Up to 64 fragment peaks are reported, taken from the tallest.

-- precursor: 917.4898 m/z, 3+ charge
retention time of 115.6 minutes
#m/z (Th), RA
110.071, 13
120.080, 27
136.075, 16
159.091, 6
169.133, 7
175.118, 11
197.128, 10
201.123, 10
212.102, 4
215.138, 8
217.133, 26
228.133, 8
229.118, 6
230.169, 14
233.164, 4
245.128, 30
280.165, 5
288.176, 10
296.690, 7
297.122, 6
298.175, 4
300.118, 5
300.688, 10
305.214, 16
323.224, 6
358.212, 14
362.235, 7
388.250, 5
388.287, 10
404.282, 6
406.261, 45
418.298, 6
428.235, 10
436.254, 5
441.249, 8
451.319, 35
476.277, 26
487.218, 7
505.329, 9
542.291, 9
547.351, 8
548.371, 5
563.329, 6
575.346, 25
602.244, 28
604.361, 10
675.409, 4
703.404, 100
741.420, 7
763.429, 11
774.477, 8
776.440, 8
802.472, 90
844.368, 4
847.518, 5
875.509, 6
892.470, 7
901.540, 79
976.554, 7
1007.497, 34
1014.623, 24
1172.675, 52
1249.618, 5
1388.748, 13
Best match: (tmtpro)-TPPYEDLEISEPVTVNVFLQR - 0.99
Modified residues: a TMTpro tag on the N-terminus; Molecular formula: C119[13C]7H197N27[15N]2O39; Precursor mass error: -0.8 ppm; Explained intensity: 30%; Protein match: Transcription factor RelB (Relb, Q04863); Position in protein: 341-361; Observed mass: 2749.448 Da
Annotated peaks:
y1 175.12
y4 563.33
y6 776.44
y7 875.51
y8 976.55
y10 1172.68
y12 1388.75
b1 406.26
b4 763.43
b5 892.47
b6 1007.50
b8 1249.62
int PVT-H2O 280.17
int PVT 298.18
int PPYE 487.22
int PPYED 602.24
immonium F 120.08
immonium Y 136.08
intact tag 305.21

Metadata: Sample origin: Mus musculus. Sample conditions: material: chondrocytes; extract: total protein (unenriched); fraction: 11. Protein digestion was performed with trypsin. Spectrometer: Orbitrap Fusion Lumos.